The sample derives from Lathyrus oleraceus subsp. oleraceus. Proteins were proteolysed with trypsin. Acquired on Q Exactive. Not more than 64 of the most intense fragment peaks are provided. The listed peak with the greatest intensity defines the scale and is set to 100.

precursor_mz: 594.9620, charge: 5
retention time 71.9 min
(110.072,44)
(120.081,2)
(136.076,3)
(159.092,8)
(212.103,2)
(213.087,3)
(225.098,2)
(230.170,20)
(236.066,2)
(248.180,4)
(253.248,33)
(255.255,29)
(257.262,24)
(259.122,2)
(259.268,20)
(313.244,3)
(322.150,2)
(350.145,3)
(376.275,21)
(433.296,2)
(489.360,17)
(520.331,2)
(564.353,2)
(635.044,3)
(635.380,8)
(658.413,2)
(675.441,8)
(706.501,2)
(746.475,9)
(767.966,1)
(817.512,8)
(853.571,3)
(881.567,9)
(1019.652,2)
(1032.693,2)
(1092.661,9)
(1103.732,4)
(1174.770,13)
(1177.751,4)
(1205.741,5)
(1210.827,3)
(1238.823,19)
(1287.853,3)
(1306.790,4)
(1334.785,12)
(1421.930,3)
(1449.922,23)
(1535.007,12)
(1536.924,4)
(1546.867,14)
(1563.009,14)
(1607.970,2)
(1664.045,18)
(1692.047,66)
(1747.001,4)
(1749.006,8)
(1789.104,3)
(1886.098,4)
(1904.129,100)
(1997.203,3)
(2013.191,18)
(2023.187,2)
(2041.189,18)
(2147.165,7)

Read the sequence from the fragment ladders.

The precursor appears at m/z 594.9620 with charge 5+; its neutral mass is 2969.774 Da.

y ions read from the C-terminal end; the starting point is water plus a proton (19.018):
y1 376.275: +357.257 = K(+229.16)
y2 489.360: +113.085 = L/I
y3 675.441: +186.081 = W
y4 746.475: +71.034 = A
y5 817.512: +71.037 = A
Final y -> MH+: 2153.27 = an open gap

Starting from a proton (1.007), the b series reads from the N-terminus:
b? 881.567: +880.560 = an open gap
b? 1238.823: +357.256 = K(+229.16)
b? 1449.922: +211.099 = a gap that may be N + P (this step gives no order)
b? 1563.009: +113.087 = L/I
b? 1692.047: +129.038 = E
b? 1789.104: +97.057 = P
b? 1904.129: +115.025 = D
b? 2041.189: +137.060 = H

From b 2041.189, y 817.512 and the neutral mass: 113.09 = L/I

Reading, N- to C-terminus: <880.560>K[TMT6plex]<211.099>LEPDHLAAWLK[TMT6plex] (unresolved stretches are given as masses). Read L as L or I.

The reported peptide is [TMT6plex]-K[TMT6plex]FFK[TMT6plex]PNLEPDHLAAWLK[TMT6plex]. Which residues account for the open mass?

The gap of 880.560 is [TMT6plex]-K[TMT6plex]FF, calculated 880.558.
The gap of 211.099 is PN, calculated 211.096.
Whole peptide: calculated 2969.767 Da, measured 2969.774.

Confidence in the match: near certain, 99%
Annotation: 376.28 (y1); 489.36 (y2); 675.44 (y3); 746.48 (y4); 817.51 (y5); 881.57 (b3); 1238.82 (b4); 1449.92 (b6); 1563.01 (b7); 1692.05 (b8); 1789.10 (b9); 1904.13 (b10); 635.38 (b10(3+)); 2041.19 (b11); 658.41 (y3-NH3); 2023.19 (b11-H2O); 706.50 (a2); 853.57 (a3); 1210.83 (a4); 1421.93 (a6); 1535.01 (a7); 1664.05 (a8); 2013.19 (a11); 212.10 (internal PN); 213.09 (internal PD); 350.15 (internal PDH); 110.07 (H immonium); 120.08 (F immonium); 159.09 (W immonium); 230.17 (tag ion)